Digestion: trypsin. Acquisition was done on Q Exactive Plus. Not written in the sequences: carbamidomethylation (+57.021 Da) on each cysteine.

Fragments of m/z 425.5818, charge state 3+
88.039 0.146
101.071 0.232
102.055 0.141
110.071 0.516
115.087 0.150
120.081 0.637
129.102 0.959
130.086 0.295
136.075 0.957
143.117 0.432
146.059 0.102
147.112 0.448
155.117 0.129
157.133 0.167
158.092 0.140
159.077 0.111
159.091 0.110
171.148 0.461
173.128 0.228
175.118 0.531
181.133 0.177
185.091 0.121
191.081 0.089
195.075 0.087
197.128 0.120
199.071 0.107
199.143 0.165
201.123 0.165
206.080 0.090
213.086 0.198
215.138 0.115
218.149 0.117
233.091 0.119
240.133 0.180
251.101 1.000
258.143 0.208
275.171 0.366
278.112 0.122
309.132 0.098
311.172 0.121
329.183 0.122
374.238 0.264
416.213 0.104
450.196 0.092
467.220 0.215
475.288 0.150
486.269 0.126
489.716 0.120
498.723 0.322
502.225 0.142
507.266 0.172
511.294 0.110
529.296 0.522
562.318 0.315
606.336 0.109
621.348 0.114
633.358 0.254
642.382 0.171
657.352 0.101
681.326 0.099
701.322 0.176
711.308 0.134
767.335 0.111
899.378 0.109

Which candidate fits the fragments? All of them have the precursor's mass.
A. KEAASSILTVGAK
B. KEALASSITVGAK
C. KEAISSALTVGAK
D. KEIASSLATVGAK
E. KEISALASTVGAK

Option: E; peptide: KEISALASTVGAK. Count the b and y ions that match: 8 for A, 8 for B, 8 for C, 7 for D and 10 for E.

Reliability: 99%
Interpreted peaks: 147.112 [y1], 218.149 [y2], 275.171 [y3], 374.238 [y4], 475.288 [y5], 562.318 [y6], 633.358 [y7], 258.143 [b2], 529.296 [b5], 642.382 [b6], 129.102 [y1-H2O], 130.086 [y1-NH3], 201.123 [y2-NH3], 240.133 [b2-H2O], 329.183 [int. TVGA], 102.055 [imm. E]